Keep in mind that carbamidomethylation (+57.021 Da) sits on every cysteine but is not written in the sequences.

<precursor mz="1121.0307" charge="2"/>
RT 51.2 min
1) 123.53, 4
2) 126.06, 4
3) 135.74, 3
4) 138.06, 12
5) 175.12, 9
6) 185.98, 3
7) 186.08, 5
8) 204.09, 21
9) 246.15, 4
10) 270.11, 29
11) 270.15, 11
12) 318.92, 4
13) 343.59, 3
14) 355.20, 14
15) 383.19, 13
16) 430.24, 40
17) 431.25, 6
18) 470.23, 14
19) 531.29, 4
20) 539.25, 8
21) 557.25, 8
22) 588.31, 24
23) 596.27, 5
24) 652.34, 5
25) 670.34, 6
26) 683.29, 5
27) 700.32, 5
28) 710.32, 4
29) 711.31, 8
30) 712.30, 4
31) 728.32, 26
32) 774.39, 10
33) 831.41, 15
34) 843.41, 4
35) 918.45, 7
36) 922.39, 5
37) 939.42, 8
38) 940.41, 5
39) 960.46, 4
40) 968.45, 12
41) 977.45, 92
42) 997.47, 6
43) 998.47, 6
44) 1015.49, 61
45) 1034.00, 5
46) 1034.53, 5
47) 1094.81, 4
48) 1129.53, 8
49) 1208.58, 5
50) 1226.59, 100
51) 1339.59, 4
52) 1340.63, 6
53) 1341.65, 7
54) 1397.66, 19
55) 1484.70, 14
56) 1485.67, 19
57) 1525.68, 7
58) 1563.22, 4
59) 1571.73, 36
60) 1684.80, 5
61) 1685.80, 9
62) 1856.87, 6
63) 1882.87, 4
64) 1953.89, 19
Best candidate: SSIPGDISSGNPNPSGWGTPSAR
Probability: 0.99
Competing matches: none close
Mods: none | Precursor error: +0.5 ppm | Matched intensity: 76% | Observed mass: 2240.047 Da
Fragment annotation:
175.12: y1
246.15: y2
270.11: PGD internal
270.15: b3-H2O
355.20: SIPG internal
383.19: IPGD internal
430.24: y4
470.23: PGDIS internal
531.29: y5
539.25: b6-H2O
557.25: b6
588.31: y6
652.34: b7-H2O
670.34: b7
774.39: y7
831.41: y8
918.45: y9
968.45: y20-H2O++
977.45: y20++
997.47: b11-H2O
998.47: y10-NH3
1015.49: y10
1034.00: y21++
1129.53: y11
1208.58: y12-H2O
1226.59: y12
1340.63: y13
1397.66: y14
1484.70: y15
1571.73: y16
1684.80: y17
1685.80: y17 isotope
1856.87: y19
1953.89: y20

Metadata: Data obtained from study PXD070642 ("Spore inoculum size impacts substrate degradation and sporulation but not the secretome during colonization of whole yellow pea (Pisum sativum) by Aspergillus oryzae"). Species listed for the study: Lathyrus oleraceus and Aspergillus oryzae RIB40. Sample conditions: material: aqueous extract of colonized pea; time: 7 days; medium: whole yellow pea (solid-state fermentation). Digestion was done with trypsin. The instrument in this experiment was Orbitrap Exploris 480.